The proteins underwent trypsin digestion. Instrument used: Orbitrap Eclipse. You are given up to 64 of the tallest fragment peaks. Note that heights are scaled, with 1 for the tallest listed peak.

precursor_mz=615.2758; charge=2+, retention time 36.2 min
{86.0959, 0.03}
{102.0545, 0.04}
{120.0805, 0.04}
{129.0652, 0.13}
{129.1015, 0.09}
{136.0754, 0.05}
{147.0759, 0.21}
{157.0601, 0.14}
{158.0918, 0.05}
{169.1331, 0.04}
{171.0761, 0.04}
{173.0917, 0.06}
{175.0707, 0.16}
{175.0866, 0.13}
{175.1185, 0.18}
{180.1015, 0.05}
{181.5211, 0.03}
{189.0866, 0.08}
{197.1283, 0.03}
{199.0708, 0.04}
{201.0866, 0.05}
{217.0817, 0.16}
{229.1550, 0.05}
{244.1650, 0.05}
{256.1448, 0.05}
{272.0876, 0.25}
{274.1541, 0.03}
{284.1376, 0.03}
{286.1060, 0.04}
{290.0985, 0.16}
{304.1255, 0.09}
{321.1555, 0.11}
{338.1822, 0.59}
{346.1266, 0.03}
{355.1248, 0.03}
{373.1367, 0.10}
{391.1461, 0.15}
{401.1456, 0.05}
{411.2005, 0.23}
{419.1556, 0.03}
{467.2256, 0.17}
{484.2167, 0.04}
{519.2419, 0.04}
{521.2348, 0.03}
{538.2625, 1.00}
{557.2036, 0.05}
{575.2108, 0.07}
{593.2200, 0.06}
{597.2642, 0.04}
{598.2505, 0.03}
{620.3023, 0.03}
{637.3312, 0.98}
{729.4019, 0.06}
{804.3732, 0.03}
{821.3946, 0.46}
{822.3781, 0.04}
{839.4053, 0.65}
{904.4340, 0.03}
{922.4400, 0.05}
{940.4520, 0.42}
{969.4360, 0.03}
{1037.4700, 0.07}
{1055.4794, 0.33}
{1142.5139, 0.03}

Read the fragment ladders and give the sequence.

Precursor m/z = 615.2758, charge = 2+, neutral mass = 1228.537 Da.

We read the y series from the C-terminus, starting from water plus a proton (19.018):
y1 175.1185: +156.1007 = R
y2 338.1822: +163.0637 = Y
y3 467.2256: +129.0434 = E
y4 538.2625: +71.0369 = A
y5 637.3312: +99.0687 = V
y(n) 839.4053: +202.0741 = a gap that fits A + M, or D + S (order open)
y(n) 940.4520: +101.0467 = T
y(n) 1055.4794: +115.0274 = D
y(n) 1142.5139: +87.0345 = S
Step from the final y ion to the whole peptide (MH+): 87.03 = S

b series (read from the N-terminus; start 1.007, a proton):
b2 175.0707: +174.0634 = maybe S + S
b3 290.0985: +115.0278 = D
b4 391.1461: +101.0476 = T
b(n) 593.2200: +202.0739 = a gap that fits A + M, or D + S (order open)

Sequence with mass gaps: SSDT[gap 202.0739]VAEYR.

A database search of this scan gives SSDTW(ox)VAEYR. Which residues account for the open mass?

202.0739 Da is W(ox), whose residues add up to 202.074.
Calculated mass 1228.536 Da; observed 1228.537 Da.

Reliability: 90%
Peak identities:
- 102.0545: imm(E)
- 136.0754: imm(Y)
- 147.0759: a2
- 157.0601: b2-H2O
- 158.0918: y1-NH3
- 173.0917: int. AE-CO
- 175.0707: b2
- 175.1185: y1
- 189.0866: int. DT-CO
- 199.0708: int. DT-H2O
- 201.0866: int. AE
- 217.0817: int. DT
- 272.0876: b3-H2O
- 290.0985: b3
- 321.1555: y2-NH3
- 338.1822: y2
- 373.1367: b4-H2O
- 391.1461: b4
- 401.1456: int. DTW(ox)-H2O
- 411.2005: y6-H2O 2+
- 419.1556: int. DTW(ox)
- 467.2256: y3
- 519.2419: y8-H2O 2+
- 521.2348: y4-NH3
- 538.2625: y4
- 575.2108: b5-H2O
- 593.2200: b5
- 620.3023: y5-NH3
- 637.3312: y5
- 821.3946: y6-H2O
- 822.3781: y6-NH3
- 839.4053: y6
- 922.4400: y7-H2O
- 940.4520: y7
- 1037.4700: y8-H2O
- 1055.4794: y8
- 1142.5139: y9